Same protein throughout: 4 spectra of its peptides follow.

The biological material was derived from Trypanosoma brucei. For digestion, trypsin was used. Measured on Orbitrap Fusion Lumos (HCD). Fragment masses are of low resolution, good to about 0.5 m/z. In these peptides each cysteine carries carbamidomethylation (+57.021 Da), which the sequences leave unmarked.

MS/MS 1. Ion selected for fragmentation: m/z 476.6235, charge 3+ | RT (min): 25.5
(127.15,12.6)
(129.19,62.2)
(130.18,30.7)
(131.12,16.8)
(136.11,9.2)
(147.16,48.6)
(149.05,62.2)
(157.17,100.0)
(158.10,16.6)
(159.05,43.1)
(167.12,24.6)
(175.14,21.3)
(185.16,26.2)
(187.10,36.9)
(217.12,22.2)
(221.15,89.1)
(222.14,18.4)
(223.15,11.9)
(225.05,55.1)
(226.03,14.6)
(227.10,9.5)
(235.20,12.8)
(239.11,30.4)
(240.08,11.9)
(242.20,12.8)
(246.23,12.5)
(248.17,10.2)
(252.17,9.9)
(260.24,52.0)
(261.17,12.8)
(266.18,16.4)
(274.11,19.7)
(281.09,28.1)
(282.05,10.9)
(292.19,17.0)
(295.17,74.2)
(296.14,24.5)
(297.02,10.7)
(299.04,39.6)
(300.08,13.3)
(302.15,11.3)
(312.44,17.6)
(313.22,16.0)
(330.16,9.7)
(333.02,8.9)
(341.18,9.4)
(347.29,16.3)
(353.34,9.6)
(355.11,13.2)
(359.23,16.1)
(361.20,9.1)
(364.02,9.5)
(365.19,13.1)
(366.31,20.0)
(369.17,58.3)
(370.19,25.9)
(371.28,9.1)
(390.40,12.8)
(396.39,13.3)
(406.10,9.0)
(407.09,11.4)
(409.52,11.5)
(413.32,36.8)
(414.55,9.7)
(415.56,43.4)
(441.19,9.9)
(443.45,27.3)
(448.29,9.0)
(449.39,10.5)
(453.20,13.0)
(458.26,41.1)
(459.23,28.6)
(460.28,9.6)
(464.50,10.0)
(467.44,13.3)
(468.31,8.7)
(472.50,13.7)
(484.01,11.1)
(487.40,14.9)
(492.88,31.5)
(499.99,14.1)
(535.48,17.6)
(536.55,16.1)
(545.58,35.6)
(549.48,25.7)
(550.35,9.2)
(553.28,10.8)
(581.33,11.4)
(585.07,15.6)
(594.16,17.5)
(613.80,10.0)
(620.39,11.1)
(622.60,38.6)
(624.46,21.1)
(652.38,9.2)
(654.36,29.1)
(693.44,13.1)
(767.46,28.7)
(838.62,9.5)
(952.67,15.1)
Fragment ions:
129.19,y1-18
147.16,y1
157.17,a2
167.12,b2-18
185.16,b2
239.11,b5^2
242.20,b3 or y2-18
260.24,y2
359.23,y3
369.17,y6^2
415.56,y11^3
458.26,b5-18
487.40,y4
535.48,b10^2
545.58,y9^2
585.07,b11^2 or y10-18^2
594.16,y10^2
622.60,y11^2
624.46,y5
838.62,y7
952.67,y8
Potential peptides: {"ALGPHNTIHKVIK": "secure"}

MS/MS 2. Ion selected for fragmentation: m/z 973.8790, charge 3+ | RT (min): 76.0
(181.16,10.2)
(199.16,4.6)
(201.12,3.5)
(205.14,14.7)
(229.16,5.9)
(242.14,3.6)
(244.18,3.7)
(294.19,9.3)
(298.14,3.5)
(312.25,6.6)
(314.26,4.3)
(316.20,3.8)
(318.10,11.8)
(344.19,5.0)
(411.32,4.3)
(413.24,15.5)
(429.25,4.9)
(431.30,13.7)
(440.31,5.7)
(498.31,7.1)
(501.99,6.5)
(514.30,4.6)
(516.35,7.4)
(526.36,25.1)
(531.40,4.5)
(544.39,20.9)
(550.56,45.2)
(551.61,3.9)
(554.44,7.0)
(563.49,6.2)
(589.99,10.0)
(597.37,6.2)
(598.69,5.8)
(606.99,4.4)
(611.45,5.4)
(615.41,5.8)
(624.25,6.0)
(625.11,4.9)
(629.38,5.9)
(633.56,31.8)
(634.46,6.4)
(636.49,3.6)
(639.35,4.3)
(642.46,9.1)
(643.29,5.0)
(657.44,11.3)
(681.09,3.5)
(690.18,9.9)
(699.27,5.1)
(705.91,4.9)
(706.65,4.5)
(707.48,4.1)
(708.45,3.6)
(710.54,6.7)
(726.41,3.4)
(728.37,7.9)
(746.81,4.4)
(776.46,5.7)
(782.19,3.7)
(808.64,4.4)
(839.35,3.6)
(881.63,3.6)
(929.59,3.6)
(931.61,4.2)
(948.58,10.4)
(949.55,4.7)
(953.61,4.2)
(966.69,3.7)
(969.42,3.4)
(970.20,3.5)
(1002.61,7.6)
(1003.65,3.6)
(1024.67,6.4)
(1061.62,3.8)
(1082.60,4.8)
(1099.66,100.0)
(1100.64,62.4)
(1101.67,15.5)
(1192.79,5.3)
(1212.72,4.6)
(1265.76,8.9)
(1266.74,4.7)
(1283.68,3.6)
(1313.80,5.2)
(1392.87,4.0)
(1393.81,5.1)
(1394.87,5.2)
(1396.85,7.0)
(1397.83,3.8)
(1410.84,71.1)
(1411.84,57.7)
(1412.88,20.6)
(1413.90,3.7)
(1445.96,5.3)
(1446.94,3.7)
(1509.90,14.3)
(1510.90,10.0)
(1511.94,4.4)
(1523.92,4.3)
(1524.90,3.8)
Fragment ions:
205.14,b2
318.10,b3
514.30,b5
550.56,y9^2
589.99,b12-18^2
629.38,b6
633.56,b13-18^2
642.46,b13^2
657.44,y11^2
690.18,b14-18^2
776.46,y6
948.58,y17^2
953.61,b9
1002.61,y8
1003.65,y8 M+1
1099.66,y9
1100.64,y9 M+1
1212.72,y10
1265.76,b13-18
1283.68,b13
1313.80,y11
1392.87,y12-18
1393.81,y12-17
1394.87,y12-17 M+1
1396.85,b14
1397.83,b14 M+1
1410.84,y12
1411.84,y12 M+1
1509.90,b15
1510.90,b15 M+1
1523.92,y13
1524.90,y13 M+1
Potential peptides: {"GM[Oxidation]LPVDKPVATASLLPTLPPELQNFVR": "secure"}

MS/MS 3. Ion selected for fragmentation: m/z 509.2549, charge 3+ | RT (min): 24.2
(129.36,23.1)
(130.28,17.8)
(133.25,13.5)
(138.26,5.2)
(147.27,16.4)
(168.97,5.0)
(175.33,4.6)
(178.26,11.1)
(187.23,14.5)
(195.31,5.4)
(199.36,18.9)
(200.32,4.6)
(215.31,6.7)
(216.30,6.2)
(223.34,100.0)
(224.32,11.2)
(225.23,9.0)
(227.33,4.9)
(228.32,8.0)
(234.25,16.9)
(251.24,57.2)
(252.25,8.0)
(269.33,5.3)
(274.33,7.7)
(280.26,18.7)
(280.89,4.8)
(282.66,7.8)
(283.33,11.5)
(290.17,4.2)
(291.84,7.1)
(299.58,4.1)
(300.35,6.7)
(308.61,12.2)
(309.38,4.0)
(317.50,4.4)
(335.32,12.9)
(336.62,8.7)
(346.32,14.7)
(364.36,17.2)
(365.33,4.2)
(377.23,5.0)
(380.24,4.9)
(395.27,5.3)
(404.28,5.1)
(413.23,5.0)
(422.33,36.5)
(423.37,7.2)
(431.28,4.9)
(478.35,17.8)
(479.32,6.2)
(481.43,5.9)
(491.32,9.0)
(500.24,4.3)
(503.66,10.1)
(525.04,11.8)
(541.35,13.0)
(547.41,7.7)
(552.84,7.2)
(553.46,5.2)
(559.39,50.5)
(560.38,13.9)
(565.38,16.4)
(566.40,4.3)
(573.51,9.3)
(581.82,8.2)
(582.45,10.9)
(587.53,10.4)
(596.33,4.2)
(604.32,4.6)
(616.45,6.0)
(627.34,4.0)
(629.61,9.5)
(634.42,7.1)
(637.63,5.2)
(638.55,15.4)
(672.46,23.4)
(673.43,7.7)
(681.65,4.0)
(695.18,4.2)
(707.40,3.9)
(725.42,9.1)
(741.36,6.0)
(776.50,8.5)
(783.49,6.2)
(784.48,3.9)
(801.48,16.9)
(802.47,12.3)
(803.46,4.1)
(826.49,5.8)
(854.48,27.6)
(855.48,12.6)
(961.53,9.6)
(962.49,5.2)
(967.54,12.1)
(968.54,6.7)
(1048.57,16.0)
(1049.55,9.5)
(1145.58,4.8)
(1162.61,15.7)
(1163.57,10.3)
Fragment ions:
147.27,y1
223.34,a2
234.25,y2
251.24,b2
280.26,y5^2
283.33,b5^2
335.32,y3
346.32,b3-18
364.36,b3
365.33,b3 M+1
404.28,y4-18
422.33,y4
423.37,y4 M+1
478.35,b4
479.32,b4 M+1
481.43,y8^2
503.66,parent-18^3
525.04,y9^2
541.35,y5-18
547.41,b5-18
552.84,b9^2
559.39,y5
560.38,y5 M+1
565.38,b5
566.40,b5 M+1
581.82,y10^2
587.53,b10-18^2
596.33,b10^2
638.55,y11^2
672.46,y6
673.43,y6 M+1
695.18,y12^2
707.40,b6-18
725.42,b6
783.49,y7-18
801.48,y7
854.48,b7
855.48,b7 M+1
961.53,y8
962.49,y8 M+1
967.54,b8
968.54,b8 M+1
1048.57,y9
1049.55,y9 M+1
1145.58,y10-17
1162.61,y10
1163.57,y10 M+1
Potential peptides: {"HIINSCEIHSTSK": "secure"}

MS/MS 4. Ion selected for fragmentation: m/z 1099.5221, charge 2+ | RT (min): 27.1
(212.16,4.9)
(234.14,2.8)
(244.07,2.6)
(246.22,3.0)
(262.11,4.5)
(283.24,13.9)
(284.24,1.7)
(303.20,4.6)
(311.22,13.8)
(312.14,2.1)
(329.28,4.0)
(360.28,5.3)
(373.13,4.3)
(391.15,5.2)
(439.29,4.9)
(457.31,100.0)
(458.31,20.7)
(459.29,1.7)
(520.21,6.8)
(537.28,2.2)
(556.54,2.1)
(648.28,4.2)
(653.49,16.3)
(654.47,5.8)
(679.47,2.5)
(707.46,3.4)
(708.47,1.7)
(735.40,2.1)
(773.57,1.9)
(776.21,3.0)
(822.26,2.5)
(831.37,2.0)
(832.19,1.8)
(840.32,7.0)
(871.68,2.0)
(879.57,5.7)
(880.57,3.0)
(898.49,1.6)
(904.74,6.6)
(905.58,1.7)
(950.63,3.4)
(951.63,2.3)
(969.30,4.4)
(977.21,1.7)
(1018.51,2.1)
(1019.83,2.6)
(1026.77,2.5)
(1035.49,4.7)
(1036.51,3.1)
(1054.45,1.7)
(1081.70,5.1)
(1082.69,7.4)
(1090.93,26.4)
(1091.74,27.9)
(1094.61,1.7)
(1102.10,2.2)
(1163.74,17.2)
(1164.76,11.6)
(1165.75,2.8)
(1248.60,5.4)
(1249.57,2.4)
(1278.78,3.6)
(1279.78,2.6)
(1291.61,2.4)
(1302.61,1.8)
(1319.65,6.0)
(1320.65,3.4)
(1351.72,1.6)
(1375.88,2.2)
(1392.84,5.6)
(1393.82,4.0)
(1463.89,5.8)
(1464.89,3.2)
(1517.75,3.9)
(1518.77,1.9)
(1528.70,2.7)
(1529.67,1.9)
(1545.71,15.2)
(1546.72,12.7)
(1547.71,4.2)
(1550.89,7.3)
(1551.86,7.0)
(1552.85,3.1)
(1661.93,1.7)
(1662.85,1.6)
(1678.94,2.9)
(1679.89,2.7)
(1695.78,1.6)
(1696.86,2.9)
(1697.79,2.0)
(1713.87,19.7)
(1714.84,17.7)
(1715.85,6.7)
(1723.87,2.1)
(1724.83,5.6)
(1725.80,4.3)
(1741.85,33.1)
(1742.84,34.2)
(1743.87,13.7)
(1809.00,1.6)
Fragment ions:
234.14,a2
244.07,b2-18
246.22,y2
262.11,b2
303.20,y3
360.28,y4
373.13,b3-18
391.15,b3
439.29,y5-18
457.31,y5
458.31,y5 M+1
520.21,b4
556.54,y6
648.28,b5
653.49,y7
654.47,y7 M+1
707.46,a6
735.40,b6
879.57,y9
880.57,y9 M+1
950.63,y10
951.63,y10 M+1
1018.51,b9-17
1035.49,b9
1036.51,b9 M+1
1090.93,parent-18^2
1163.74,y12
1164.76,y12 M+1
1248.60,b11
1249.57,b11 M+1
1278.78,y13
1279.78,y13 M+1
1291.61,a12
1302.61,b12-17
1319.65,b12
1320.65,b12 M+1
1392.84,y14
1393.82,y14 M+1
1463.89,y15
1464.89,y15 M+1
1517.75,a14
1528.70,b14-17
1529.67,b14-17 M+1
1545.71,b14
1546.72,b14 M+1
1550.89,y16
1551.86,y16 M+1
1661.93,y17-17
1662.85,y17-17 M+1
1678.94,y17
1679.89,y17 M+1
1713.87,a16
1723.87,b16-18
1724.83,b16-17
1725.80,b16-17 M+1
1741.85,b16
1742.84,b16 M+1
Potential peptides: {"CTEEQSANDGRAPEPVPGGVK": "probable"}

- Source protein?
  Uncharacterized protein (Tb10.389.1160, Q388Z1).

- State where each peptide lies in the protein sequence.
  CTEEQSANDGRAPEPVPGGVK (198-218), GMLPVDKPVATASLLPTLPPELQNFVR (240-266), ALGPHNTIHKVIK (476-488), HIINSCEIHSTSK (760-772).

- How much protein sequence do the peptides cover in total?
  74 of 850 amino acid residues (9%).